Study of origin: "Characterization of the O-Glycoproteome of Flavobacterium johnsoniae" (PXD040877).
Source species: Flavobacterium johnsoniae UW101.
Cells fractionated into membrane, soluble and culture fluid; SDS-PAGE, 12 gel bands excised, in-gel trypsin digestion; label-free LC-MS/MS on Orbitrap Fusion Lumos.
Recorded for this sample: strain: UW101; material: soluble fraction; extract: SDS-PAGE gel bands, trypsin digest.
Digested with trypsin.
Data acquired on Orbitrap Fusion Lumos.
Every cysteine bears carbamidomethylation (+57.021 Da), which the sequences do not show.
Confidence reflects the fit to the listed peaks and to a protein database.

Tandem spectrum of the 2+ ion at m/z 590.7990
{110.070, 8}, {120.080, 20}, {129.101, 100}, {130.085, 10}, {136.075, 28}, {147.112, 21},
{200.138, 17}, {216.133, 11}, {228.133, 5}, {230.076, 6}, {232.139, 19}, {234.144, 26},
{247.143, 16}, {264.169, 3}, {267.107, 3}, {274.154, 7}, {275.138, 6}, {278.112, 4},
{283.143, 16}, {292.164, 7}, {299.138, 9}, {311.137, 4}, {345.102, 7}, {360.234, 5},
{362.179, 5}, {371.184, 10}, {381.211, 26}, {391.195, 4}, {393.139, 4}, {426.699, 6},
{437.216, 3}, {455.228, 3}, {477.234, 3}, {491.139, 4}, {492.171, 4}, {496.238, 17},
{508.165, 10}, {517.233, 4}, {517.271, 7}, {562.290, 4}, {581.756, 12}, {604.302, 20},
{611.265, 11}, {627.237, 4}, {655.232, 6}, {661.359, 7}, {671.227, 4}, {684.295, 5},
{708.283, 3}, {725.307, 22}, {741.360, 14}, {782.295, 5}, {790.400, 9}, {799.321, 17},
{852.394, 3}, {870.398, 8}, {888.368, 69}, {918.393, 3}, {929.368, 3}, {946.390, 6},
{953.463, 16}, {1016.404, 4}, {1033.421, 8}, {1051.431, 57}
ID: NLYEVSDGRK, probability 0.99
Modifications: none
Formula: C50H81N15O18
Calculated monoisotopic mass: 1179.5884 Da
Precursor mass error: -4.2 ppm
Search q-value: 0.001
Neutral mass: 1179.583 Da
Marked peaks:
ion	m/z
y1-18	129.101
y1-17	130.085
imm. Y	136.075
y1	147.112
a2	200.138
b2	228.133
y3	360.234
b3	391.195
y8^2	477.234
y5	562.290
y6	661.359
y7	790.400
y8	953.463
Looks chimeric with: FYEHSGIDGR, 2+, precursor 590.77. Ions: y2 232.139, b2 311.137, y5 517.271, y6 604.302, y7 741.360, y8 870.398